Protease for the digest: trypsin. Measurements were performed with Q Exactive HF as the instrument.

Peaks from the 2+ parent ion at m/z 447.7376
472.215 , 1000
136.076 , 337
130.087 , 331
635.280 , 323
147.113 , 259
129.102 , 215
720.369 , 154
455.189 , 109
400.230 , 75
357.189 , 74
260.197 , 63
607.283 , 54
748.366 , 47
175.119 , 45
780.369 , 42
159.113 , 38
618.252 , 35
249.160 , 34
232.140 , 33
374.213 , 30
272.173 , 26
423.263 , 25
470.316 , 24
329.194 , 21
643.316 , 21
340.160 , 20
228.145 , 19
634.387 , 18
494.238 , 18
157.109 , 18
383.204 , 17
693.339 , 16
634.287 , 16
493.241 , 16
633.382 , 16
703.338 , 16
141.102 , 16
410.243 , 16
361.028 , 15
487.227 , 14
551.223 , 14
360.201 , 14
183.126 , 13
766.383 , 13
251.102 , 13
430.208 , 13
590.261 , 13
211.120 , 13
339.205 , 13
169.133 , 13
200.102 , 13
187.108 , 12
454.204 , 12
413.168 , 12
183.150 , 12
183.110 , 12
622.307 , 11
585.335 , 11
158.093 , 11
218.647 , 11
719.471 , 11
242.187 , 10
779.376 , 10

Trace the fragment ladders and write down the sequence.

The 2+ precursor at m/z 447.7376 corresponds to a neutral mass of 893.461 Da.

y ladder, starting at 19.018 for water plus a proton, read from the C-terminus:
y1 147.113: +128.095 = K
y2 260.197: +113.084 = L/I
y3 423.263: +163.066 = Y
Interval from the last y ion to the full peptide (MH+): 471.20 = a gap that this step does not resolve

b series, N-terminal end first, starting from the mass of a proton (1.007):
b2 228.145: +227.138 = a gap consistent with A + R, or L/I + N, or Q + V
b3 357.189: +129.044 = E
b4 472.215: +115.026 = D
b5 635.280: +163.065 = Y
b6 748.366: +113.086 = L/I
The whole peptide (MH+ - H2O) lies 128.09 above the last b ion, matching K

Partial sequence: {227.138}EDYLK. Mass does not tell L from I, so L stands for either.

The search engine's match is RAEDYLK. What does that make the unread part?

Gap 227.138 -> RA (227.138)
Whole peptide: calculated 893.461 Da, measured 893.461.

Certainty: high, 99%
Fragment matches: 472.215 = b_4+, 136.076 = Y immonium, 130.087 = y_1-NH3+, 635.280 = b_5+, 147.113 = y_1+, 129.102 = y_1-H2O+, 720.369 = a_6+, 455.189 = b_4-NH3+, 357.189 = b_3+, 260.197 = y_2+, 607.283 = a_5+, 748.366 = b_6+, 618.252 = b_5-NH3+, 423.263 = y_3+, 329.194 = a_3+, 340.160 = b_3-NH3+, 228.145 = b_2+, 211.120 = b_2-NH3+, 454.204 = b_4-H2O+, 242.187 = y_2-H2O+